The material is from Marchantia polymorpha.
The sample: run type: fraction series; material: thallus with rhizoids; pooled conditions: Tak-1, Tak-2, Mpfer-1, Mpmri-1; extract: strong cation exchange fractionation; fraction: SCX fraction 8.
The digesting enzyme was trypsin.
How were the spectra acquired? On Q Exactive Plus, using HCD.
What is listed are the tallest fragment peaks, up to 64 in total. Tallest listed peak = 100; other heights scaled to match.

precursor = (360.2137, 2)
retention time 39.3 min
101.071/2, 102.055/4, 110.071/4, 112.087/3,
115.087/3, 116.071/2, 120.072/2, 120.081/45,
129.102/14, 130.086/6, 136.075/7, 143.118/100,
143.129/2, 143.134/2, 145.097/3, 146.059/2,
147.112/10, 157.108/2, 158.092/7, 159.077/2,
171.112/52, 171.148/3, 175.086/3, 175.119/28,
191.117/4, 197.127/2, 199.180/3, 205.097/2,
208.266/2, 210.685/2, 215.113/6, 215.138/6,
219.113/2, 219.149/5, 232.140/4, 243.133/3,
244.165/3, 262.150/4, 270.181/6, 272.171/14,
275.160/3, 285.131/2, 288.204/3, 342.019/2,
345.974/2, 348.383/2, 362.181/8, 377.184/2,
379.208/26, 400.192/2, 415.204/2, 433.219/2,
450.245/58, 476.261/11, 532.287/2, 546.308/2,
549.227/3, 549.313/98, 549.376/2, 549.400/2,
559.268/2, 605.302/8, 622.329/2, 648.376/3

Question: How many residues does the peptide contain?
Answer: The peptide has 7 residues.

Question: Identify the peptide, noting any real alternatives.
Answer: AVVAFGR, high, 99%

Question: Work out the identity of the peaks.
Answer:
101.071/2 unknown, 102.055/4 unknown, 110.071/4 unknown, 112.087/3 imm(R-NH3),
115.087/3 unknown, 116.071/2 unknown, 120.072/2 unknown, 120.081/45 imm(F),
129.102/14 unknown, 130.086/6 unknown, 136.075/7 unknown, 143.118/100 a(2)+,
143.129/2 unknown, 143.134/2 unknown, 145.097/3 unknown, 146.059/2 unknown,
147.112/10 unknown, 157.108/2 y(1)-H2O+, 158.092/7 y(1)-NH3+, 159.077/2 unknown,
171.112/52 b(2)+, 171.148/3 unknown, 175.086/3 unknown, 175.119/28 y(1)+,
191.117/4 int. AF-CO, 197.127/2 unknown, 199.180/3 unknown, 205.097/2 int. FG,
208.266/2 unknown, 210.685/2 unknown, 215.113/6 y(2)-NH3+, 215.138/6 unknown,
219.113/2 int. AF, 219.149/5 unknown, 232.140/4 y(2)+, 243.133/3 unknown,
244.165/3 unknown, 262.150/4 unknown, 270.181/6 b(3)+, 272.171/14 unknown,
275.160/3 y(5)++, 285.131/2 unknown, 288.204/3 unknown, 342.019/2 unknown,
345.974/2 unknown, 348.383/2 unknown, 362.181/8 y(3)-NH3+, 377.184/2 unknown,
379.208/26 y(3)+, 400.192/2 unknown, 415.204/2 unknown, 433.219/2 y(4)-NH3+,
450.245/58 y(4)+, 476.261/11 unknown, 532.287/2 y(5)-NH3+, 546.308/2 unknown,
549.227/3 unknown, 549.313/98 y(5)+, 549.376/2 unknown, 549.400/2 unknown,
559.268/2 unknown, 605.302/8 unknown, 622.329/2 unknown, 648.376/3 y(6)+

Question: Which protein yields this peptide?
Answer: Thioredoxin domain-containing protein (AXG93_960s1180, A0A176VGI6), residues 147 to 153.